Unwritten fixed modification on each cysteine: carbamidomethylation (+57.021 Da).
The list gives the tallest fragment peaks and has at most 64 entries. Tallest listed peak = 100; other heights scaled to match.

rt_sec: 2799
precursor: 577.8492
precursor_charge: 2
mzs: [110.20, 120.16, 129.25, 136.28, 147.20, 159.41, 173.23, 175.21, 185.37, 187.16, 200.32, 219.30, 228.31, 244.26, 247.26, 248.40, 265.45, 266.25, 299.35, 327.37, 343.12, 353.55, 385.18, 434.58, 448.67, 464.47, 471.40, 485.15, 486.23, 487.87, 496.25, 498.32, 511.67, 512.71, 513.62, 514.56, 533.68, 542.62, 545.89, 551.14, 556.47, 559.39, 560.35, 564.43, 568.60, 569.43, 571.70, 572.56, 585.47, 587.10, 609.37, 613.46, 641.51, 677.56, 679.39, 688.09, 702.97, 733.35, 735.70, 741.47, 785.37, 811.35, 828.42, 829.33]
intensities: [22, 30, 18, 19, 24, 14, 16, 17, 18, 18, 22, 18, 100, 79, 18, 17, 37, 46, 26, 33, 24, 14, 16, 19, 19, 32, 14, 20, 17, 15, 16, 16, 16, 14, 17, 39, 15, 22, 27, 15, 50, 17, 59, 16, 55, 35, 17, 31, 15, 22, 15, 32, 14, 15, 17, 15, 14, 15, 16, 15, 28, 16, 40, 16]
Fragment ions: y1 = 147.20 | y2 = 244.26 | y3 = 343.12 | y4 = 514.56 | y5 = 613.46 | y6 = 741.47 | y7 = 828.42 | y8++ = 464.47 | b3 = 228.31 | b4 = 327.37 | b7 = 641.51 | y1-H2O = 129.25 | a3 = 200.32 | a4 = 299.35 | prec-H2O++ = 568.60 | y7 isotope = 829.33
Candidate: GGIVSQVK[Carbamyl]VPK, probable, 90%
Mods: carbamylation on K8 | Formula: C51H91N15O15 | Calculated monoisotopic mass: 1153.6819 Da | Backbone bonds with an ion: 8 of 10 | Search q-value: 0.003 | Measured neutral mass: 1153.684 Da

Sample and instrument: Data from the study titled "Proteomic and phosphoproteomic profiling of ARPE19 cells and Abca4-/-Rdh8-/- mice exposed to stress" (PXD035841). Species listed for the study: Homo sapiens and Mus musculus. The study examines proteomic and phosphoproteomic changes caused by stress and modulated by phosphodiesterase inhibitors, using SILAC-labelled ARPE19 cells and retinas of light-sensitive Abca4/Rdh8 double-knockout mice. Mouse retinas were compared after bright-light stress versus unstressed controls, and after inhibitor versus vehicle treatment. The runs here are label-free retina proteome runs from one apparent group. Experimental condition: genotype: Abca4-/-Rdh8-/- double knockout; material: retina. The digesting enzyme was trypsin. The mass spectrometer used was Orbitrap Fusion Lumos, with HCD as the fragmentation method. Expect fragment mass errors of up to 0.5 m/z.